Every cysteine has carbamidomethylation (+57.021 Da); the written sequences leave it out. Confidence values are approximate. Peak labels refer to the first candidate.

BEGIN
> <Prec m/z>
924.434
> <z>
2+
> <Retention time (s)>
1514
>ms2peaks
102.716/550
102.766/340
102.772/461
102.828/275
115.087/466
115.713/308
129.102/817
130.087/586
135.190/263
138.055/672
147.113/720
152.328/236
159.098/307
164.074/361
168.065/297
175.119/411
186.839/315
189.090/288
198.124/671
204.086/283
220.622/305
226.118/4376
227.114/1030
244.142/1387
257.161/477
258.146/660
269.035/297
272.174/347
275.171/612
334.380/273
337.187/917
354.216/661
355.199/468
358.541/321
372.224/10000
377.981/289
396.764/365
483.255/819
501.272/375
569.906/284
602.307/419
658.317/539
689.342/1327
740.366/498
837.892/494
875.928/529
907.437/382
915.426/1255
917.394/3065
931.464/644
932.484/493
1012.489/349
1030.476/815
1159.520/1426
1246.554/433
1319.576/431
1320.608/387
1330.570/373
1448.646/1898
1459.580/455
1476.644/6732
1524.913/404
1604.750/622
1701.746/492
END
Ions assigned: 147.113 = y1; 275.171 = y2; 372.224 = y3; 501.272 = y4; 602.307 = y5; 689.342 = y6; 931.464 = y8; 1319.576 = y12; 1604.750 = y15; 244.142 = b2; 658.317 = b6; 917.394 = b9; 1030.476 = b10; 1159.520 = b11; 1246.554 = b12; 1476.644 = b14; 1701.746 = b16; 129.102 = y1-H2O; 130.087 = y1-NH3; 257.161 = y2-H2O; 258.146 = y2-NH3; 354.216 = y3-H2O; 355.199 = y3-NH3; 483.255 = y4-H2O; 227.114 = b2-NH3; 1012.489 = b10-H2O; 1330.570 = b13-NH3; 1448.646 = a14; 915.426 = prec-H2O++; 198.124 = internal-PQ-CO; 226.118 = internal-PQ
Sequence: SRPTSEGSDIESTEPQK, 99%
PTMs: none
Formula: C74H122N22O33
Calculated mass: 1846.8545 Da
Matched intensity: 78%
Cleavages seen: 11 of 16
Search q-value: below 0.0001
Species: Homo sapiens
Observed mass: 1846.853 Da
Order taken from the database: S1-R2, P3-S5, G7-D9

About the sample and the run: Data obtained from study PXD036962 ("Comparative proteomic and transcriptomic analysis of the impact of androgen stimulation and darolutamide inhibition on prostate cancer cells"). Derived from Homo sapiens. Recorded for this sample: strain: VCaP; material: prostate cancer cell line. Digested with trypsin. The instrument was Q Exactive Plus, and the fragmentation method was HCD.